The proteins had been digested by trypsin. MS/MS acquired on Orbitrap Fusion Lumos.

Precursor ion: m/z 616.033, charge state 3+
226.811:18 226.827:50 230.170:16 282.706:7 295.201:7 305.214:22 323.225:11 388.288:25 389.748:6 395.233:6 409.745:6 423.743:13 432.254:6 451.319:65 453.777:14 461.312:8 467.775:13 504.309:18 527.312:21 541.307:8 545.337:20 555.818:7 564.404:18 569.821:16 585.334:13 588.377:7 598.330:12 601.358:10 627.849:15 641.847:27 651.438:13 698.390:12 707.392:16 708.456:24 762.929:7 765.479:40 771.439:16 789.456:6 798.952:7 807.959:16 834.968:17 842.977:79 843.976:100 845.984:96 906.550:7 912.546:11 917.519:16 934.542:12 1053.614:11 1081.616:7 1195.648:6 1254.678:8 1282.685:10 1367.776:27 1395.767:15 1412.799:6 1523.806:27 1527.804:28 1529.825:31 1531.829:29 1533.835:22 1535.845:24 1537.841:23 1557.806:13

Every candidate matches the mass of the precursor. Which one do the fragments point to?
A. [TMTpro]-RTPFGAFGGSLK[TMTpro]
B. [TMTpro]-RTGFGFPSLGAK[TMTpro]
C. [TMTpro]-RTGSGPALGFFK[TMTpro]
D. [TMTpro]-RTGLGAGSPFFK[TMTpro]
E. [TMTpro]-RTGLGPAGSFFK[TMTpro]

(A)

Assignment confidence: 99%
Peak labels:
* 282.71 = y2++
* 305.21 = whole tag
* 395.23 = b4-NH3++
* 423.74 = b5-NH3++
* 432.25 = b5++
* 451.32 = y1+
* 461.31 = b1+
* 467.78 = b6++
* 541.31 = b7++
* 545.34 = b2-NH3+
* 564.40 = y2+
* 569.82 = b8++
* 585.33 = y9-H2O++
* 598.33 = b9++
* 641.85 = b10++
* 651.44 = y3+
* 698.39 = b11++
* 708.46 = y4+
* 765.48 = y5+
* 789.46 = b4-NH3+
* 906.55 = a6+
* 912.55 = y6+
* 917.52 = b6-NH3+
* 934.54 = b6+
* 1053.61 = a7+
* 1081.62 = b7+
* 1195.65 = b9+
* 1282.69 = b10+
* 1367.78 = y11-H2O+
* 1395.77 = b11+